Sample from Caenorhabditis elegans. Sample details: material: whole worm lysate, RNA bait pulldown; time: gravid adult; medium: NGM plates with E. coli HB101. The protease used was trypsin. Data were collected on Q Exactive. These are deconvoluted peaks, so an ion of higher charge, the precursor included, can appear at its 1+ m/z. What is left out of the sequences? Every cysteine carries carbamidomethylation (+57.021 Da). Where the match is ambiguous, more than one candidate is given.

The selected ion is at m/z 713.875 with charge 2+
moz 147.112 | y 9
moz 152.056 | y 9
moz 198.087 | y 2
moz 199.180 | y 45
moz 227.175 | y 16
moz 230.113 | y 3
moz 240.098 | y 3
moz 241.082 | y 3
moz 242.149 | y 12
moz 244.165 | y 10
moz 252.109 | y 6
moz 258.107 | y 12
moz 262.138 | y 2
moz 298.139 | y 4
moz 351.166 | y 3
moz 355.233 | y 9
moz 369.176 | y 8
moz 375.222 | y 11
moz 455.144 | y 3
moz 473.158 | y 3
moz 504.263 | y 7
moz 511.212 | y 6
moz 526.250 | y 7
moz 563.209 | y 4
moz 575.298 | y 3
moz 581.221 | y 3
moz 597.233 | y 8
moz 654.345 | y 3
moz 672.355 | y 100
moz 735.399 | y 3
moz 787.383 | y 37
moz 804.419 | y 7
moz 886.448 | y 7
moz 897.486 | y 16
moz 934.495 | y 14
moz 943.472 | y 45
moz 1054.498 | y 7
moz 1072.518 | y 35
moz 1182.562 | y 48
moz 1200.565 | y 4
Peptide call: LLQEGVDPAELDK (very high)
Calculated mass: 1425.7351 Da | Intensity explained: 81% | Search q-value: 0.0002
What each peak is: {"147.11": "y1+", "199.18": "a2+", "227.18": "b2+", "230.11": "int QE-CO", "240.10": "int QE-H2O", "242.15": "int LQ", "258.11": "int QE", "262.14": "y2+", "298.14": "int PAE", "355.23": "b3+", "369.18": "int GVDP", "375.22": "y3+", "504.26": "y4+", "526.25": "int PAELD", "575.30": "y5+", "654.35": "y6-H2O+", "672.36": "y6+", "787.38": "y7+", "886.45": "y8+", "943.47": "y9+", "1054.50": "y10-H2O+", "1072.52": "y10+", "1182.56": "y11-H2O+", "1200.57": "y11+"}